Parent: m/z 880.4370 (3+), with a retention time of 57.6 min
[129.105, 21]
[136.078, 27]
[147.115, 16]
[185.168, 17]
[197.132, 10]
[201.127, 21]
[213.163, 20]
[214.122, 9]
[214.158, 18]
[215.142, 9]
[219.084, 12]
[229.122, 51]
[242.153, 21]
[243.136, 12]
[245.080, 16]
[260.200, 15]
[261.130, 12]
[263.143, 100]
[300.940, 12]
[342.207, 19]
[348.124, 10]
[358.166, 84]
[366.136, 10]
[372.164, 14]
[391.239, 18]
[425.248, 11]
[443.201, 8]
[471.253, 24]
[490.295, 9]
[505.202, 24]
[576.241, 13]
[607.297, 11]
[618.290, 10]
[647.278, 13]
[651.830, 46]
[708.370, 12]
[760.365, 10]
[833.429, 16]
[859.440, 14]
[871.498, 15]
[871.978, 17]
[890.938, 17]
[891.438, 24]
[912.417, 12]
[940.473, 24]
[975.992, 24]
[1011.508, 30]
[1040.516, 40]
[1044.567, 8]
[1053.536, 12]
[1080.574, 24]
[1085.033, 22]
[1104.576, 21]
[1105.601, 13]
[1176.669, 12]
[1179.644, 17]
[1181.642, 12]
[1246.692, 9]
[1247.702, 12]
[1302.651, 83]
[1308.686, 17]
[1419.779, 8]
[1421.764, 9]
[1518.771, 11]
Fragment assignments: y2 = 263.143, y3 = 391.239, y11 = 1302.651, y11++ = 651.830, y12++ = 708.370, y14++ = 833.429, y15++ = 890.938, y16++ = 940.473, y17++ = 975.992, y18++ = 1011.508, y19++ = 1085.033, b2 = 229.122, b3 = 358.166, b4 = 471.253, b5 = 618.290, b7 = 760.365, b8 = 859.440, a2 = 201.127, int(EL-CO) = 215.142, int(M(+15.99)A) = 219.084, int(AAV) = 242.153, int(EL) = 243.136, int(DE) = 245.080, int(LM(+15.99)) = 261.130, int(DSY-H2O) = 348.124, int(DSY) = 366.136, int(DELM(+15.99)) = 505.202, Y immonium = 136.078, y15++ 13C = 891.438
Proposed sequence: IDELM(+15.99)AAVDSYIPTPERDTDKPF
Probability correct: 99%
Other possibilities: none in contention
Mods: oxidation on M5
Cleavages seen: 12 of 22
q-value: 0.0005
From protein: Elongation factor Tu (tuf, A0A1D2KGU1)
Protein positions: 189-211
Organism: Brochothrix thermosphacta
Measured neutral mass: 2638.289 Da
Residues whose order the peaks leave open: I1-D2, S10-Y11, P13-D20, P22-F23

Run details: Sample details: material: bacterial cells; medium: meat simulation medium; time: exponential growth phase. Proteins were subjected to digestion with trypsin. The instrument was Q Exactive HF-X, and the fragmentation method was HCD.